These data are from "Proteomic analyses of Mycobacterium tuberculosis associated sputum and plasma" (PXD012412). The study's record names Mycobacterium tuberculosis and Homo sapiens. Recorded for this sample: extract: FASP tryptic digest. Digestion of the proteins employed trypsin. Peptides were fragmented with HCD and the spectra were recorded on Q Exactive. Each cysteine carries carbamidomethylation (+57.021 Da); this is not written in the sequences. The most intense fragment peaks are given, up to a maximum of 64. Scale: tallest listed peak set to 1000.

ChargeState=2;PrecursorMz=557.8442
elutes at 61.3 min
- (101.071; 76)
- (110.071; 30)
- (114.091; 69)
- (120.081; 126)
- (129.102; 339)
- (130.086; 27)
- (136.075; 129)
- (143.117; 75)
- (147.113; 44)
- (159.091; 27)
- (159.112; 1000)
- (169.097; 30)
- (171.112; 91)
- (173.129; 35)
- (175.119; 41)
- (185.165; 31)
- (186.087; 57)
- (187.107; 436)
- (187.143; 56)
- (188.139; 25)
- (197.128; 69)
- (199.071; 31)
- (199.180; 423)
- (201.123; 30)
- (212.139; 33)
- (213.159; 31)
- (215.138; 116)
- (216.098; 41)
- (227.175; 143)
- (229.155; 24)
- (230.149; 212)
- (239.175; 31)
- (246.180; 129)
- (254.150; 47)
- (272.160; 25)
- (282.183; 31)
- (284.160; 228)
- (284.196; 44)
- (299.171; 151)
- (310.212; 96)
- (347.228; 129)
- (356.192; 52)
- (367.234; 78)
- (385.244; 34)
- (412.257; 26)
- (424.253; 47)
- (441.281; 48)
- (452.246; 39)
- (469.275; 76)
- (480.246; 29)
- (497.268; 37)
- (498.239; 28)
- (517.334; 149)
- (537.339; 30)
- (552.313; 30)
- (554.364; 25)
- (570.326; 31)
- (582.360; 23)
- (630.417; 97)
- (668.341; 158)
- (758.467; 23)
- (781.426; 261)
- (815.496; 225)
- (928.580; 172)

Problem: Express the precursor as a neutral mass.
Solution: 1113.674 Da; that is (m/z − 1.00728) times 2.

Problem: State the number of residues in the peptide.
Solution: Peptide length = 11 residues.

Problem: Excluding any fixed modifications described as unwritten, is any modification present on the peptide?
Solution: Nope.

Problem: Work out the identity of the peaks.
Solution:
  246.180 y2+ +KV
  347.228 y3+ +T
  517.334 y5+ +GI
  630.417 y6+ +L
  815.496 y8+ +GQ
  928.580 y9+ +L
  187.107 b2+ +SV
  229.155 y2-NH3+
  169.097 b2-H2O+
  282.183 b3-H2O+
  159.112 a2+
  254.150 GIT-H2O internal
  272.160 GIT internal
  284.196 LGI internal
  299.171 LGQ internal
  356.192 GQLG internal
  385.244 LGIT internal
  412.257 LGQL internal
  101.071 Q immonium

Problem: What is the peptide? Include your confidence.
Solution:
  SVLGQLGITKV (prob. 99%)

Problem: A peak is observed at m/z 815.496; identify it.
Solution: The annotation at m/z 815.496 is y8+, which stands for the last 8 residues (GQLGITKV), charge 1+.

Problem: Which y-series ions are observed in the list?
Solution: y2, y3, y5, y6, y8 and y9.

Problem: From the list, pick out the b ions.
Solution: b2.

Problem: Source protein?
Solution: Alpha-1-antitrypsin (SERPINA1, P01009, Homo sapiens), residues 325 to 335.